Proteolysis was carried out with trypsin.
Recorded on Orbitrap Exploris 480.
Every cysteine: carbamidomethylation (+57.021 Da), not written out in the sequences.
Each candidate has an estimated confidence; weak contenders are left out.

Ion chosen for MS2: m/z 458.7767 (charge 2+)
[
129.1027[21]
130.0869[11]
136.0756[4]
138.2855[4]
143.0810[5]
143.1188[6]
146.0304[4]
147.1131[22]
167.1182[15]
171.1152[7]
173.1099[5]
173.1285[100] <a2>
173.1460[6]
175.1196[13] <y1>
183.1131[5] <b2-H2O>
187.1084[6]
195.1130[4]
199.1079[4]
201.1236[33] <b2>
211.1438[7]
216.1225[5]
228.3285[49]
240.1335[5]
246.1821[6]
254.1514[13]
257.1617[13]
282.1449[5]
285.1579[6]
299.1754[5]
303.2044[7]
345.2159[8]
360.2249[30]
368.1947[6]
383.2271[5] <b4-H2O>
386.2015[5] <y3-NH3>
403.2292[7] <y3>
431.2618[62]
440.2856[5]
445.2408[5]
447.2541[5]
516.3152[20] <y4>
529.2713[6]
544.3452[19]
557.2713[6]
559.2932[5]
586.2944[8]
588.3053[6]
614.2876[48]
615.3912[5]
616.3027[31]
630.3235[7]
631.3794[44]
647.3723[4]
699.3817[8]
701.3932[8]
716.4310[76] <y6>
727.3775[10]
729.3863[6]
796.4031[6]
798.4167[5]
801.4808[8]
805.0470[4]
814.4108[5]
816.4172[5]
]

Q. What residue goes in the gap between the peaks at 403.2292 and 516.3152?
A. The peaks are 113.0860 apart, matching leucine or isoleucine (L/I) with residue mass 113.0841.

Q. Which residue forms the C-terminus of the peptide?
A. R, arginine.

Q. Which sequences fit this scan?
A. TVTVLVER [98%]

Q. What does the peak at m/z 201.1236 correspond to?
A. m/z 201.1236, ion b2, the first 2 residues (TV), charge 1+.

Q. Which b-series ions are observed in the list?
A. b2.